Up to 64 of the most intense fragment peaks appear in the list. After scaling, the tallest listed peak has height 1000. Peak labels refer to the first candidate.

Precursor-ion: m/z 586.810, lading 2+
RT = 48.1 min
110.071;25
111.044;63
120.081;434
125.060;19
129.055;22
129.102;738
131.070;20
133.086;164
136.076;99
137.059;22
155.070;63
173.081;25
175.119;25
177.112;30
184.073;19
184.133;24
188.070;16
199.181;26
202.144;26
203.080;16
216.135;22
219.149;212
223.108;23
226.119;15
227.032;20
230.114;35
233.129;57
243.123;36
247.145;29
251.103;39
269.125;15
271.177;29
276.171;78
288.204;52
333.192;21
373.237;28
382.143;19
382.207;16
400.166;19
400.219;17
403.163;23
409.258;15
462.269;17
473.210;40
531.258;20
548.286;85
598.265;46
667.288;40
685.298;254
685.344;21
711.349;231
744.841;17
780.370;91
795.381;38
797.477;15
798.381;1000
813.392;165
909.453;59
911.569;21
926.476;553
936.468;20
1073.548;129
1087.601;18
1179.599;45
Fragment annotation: 288.204: y2; 548.286: y4; 711.349: y5; 798.381: y6; 926.476: y7; 1073.548: y8; 247.145: b2; 462.269: b4; 271.177: y2-NH3; 400.219: y3-NH3; 531.258: y4-NH3; 780.370: y6-H2O; 909.453: y7-NH3; 219.149: a2; 216.135: internal KS; 223.108: internal SY-CO; 251.103: internal SY; 276.171: internal FK; 382.143: internal SYM; 120.081: imm F; 136.076: imm Y
Plausible peptides:
1. VFKSYMERL - 0.99
Formula: C54H85N13O14S | Calculated mass: 1171.6060 Da | Share of listed intensity explained: 58% | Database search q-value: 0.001 | Protein: Baculoviral IAP repeat-containing protein 1 (NAIP, Q13075) | Protein positions: 666-674 | Organism: Homo sapiens | Order taken from the database: M6-E7, R8-L9

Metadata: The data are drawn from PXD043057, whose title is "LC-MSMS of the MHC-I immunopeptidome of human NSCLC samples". The sample comes from Homo sapiens. Data were acquired on peptides that had not been treated with a protease. What were the spectra measured on? orbitrap.